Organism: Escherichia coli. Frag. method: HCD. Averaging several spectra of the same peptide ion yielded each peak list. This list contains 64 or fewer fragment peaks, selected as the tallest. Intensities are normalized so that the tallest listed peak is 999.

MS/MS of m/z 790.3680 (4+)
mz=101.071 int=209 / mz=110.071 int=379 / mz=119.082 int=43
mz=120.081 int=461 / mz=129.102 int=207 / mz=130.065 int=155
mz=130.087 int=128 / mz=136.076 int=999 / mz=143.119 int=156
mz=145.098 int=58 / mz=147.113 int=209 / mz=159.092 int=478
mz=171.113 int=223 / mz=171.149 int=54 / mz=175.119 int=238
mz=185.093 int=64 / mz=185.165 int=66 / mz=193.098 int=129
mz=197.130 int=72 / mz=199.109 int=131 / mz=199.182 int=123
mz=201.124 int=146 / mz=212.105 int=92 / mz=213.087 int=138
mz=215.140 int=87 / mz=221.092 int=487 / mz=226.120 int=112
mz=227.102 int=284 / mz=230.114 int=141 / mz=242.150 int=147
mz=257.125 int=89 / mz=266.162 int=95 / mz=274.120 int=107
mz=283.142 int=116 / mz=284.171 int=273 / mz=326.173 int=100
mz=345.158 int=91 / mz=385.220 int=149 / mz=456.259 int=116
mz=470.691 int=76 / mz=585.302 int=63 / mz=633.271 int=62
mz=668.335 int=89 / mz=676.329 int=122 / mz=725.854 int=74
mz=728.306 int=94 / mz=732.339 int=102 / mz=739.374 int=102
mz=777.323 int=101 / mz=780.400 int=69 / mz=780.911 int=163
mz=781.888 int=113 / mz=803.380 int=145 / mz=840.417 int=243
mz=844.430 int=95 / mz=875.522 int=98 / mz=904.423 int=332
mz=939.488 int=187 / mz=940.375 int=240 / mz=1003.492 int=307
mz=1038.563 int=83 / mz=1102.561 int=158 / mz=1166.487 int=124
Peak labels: 147.113 [y1+ +K]; 284.171 [y2+ +H]; 385.220 [y3+ +T]; 456.259 [y4+ +A]; 585.302 [y5+ +E]; 732.339 [y6+ +M(ox)]; 904.423 [y8+ +TA]; 1003.492 [y9+ +V]; 1102.561 [y10+ +V]; 221.092 [b2+ +YG]; 803.380 [b9+]; 940.375 [b10+ +D(na)]; 1166.487 [b12+ +PE]; 129.102 [y1-H2O+]; 130.087 [y1-NH3+]; 266.162 [y2-H2O+]; 668.335 [y6-CH4SO+]; 739.374 [y7-CH4SO+]; 840.417 [y8-CH4SO+]; 939.488 [y9-CH4SO+]; 1038.563 [y10-CH4SO+]; 274.120 [b3-H2O+]; 193.098 [a2+]; 199.109 [PE-CO internal]; 201.124 [VT internal]; 212.105 [NP internal]; 227.102 [PE internal]; 230.114 [TQ internal]; 257.125 [GAGA internal]; 326.173 [PEV internal]; 345.158 [SWA internal]; 101.071 [Q immonium]; 110.071 [H immonium]; 120.081 [F immonium]; 136.076 [Y immonium]; 159.092 [W immonium]
Candidate peptides: {"YGAGAATNPDPEVFSWAATQVVTAM(ox)EATHK with a sodium ion in place of a proton (+21.982 Da); the site is not settled": "fairly confident, 90%"}
From protein: Xylose isomerase (xylA, P00944)